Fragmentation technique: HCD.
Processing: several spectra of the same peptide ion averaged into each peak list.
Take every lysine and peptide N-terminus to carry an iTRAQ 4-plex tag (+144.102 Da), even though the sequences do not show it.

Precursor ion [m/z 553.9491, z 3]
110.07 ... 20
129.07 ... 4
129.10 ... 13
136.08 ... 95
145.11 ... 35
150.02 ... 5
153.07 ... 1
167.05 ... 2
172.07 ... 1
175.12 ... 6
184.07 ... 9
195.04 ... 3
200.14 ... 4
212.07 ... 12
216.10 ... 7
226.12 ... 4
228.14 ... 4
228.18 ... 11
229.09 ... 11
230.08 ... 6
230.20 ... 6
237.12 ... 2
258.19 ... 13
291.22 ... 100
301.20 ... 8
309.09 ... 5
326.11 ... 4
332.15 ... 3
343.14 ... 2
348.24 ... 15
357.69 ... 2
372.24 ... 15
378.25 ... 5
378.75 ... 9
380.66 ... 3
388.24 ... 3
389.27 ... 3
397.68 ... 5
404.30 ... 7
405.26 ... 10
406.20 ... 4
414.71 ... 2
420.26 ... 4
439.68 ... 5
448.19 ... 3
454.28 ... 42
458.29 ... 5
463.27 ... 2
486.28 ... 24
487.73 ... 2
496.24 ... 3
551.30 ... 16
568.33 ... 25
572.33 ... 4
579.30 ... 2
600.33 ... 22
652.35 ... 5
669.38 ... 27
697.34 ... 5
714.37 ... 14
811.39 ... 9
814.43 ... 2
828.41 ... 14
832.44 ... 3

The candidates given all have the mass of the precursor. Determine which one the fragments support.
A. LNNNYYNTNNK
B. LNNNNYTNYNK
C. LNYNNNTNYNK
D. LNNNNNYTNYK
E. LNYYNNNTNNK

Option D. The number of matched b and y ions is 6 for A, 8 for B, 5 for C, 11 for D and 4 for E.

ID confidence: 99%
Annotation: 136.08 is immonium Y | 145.11 is whole tag | 216.10 is internal TN | 229.09 is internal NN | 230.20 is a1 | 258.19 is b1 | 291.22 is y1 | 343.14 is internal NNN | 372.24 is b2 | 454.28 is y2 | 458.29 is a3 | 486.28 is b3 | 551.30 is y3-NH3 | 568.33 is y3 | 572.33 is a4 | 600.33 is b4 | 652.35 is y4-NH3 | 669.38 is y4 | 697.34 is b5-NH3 | 714.37 is b5 | 811.39 is b6-NH3 | 814.43 is y5-H2O | 828.41 is b6 | 832.44 is y5